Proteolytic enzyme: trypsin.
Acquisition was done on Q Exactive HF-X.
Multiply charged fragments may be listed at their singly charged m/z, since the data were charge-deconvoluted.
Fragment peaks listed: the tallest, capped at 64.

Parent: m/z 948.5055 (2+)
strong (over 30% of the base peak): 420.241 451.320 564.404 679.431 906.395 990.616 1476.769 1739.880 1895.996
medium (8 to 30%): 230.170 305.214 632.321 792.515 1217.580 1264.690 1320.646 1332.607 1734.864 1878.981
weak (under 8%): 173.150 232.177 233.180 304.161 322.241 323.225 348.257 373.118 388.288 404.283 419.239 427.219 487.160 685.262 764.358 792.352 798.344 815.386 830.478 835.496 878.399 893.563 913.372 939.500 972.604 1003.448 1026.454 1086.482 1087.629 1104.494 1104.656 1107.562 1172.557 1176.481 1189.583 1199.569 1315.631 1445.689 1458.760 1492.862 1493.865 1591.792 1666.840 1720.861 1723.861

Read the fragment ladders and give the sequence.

The precursor at m/z 948.5055, charge 2+, has a neutral mass of 1894.996 Da.

y ladder, read from the C-terminal end, beginning with water plus a proton (19.018):
y1 451.320: +432.302 = K(+304.21)
y2 564.404: +113.084 = L/I
y3 679.431: +115.027 = D
y4 792.515: +113.084 = L/I
y5 893.563: +101.048 = T
y6 990.616: +97.053 = P
y7 1104.656: +114.040 = N
y8 1264.690: +160.034 = C(+57.02)
y10 1476.769: +212.079 = a gap (could be D + P, in either order)
Remaining mass between the last y ion and MH+: 419.23 = D with the terminal +304.21

b-ion series, N-terminus onward, starting at 1.007 (a proton):
b1 420.241: +419.234 = D with the terminal +304.21
b3 632.321: +212.080 = a gap (could be D + P, in either order)
b4 792.352: +160.031 = C(+57.02)
b5 906.395: +114.043 = N
b6 1003.448: +97.053 = P
b7 1104.494: +101.046 = T
b8 1217.580: +113.086 = L/I
b9 1332.607: +115.027 = D
b10 1445.689: +113.082 = L/I
MH+ - H2O - last b ion: 432.30 = K(+304.21)

Putting the steps together: (tmtpro)-D<gap 212.080>C(cam)NPTLDLK(tmtpro). This is not a full sequence. Any L could be I.

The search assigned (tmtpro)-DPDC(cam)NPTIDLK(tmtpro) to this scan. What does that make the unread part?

212.080 Da is PD, whose residues add up to 212.080.
The peptide's calculated mass is 1894.996 Da.

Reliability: 0.99
Matched peaks: 420.241 = b_1 | 1895.996 = precursor | 564.404 = y_2 | 990.616 = y_6 | 1476.769 = y_10 | 451.320 = y_1 | 679.431 = y_3 | 906.395 = b_5 | 632.321 = b_3 | 1332.607 = b_9 | 305.214 = whole tag | 1264.690 = y_8 | 792.515 = y_4 | 1217.580 = b_8 | 792.352 = b_4 | 1445.689 = b_10 | 1104.656 = y_7 | 487.160 = int PDC(cam)N | 1104.494 = b_7 | 878.399 = a_5 | 939.500 = precursor-H2O^2+ | 1199.569 = b_8-H2O | 893.563 = y_5 | 427.219 = int PTID | 1086.482 = b_7-H2O | 764.358 = a_4 | 972.604 = y_6-H2O | 1189.583 = a_8 | 1003.448 = b_6 | 373.118 = int PDC(cam) | 685.262 = int PDC(cam)NPT | 1458.760 = y_10-H2O | 1087.629 = y_7-NH3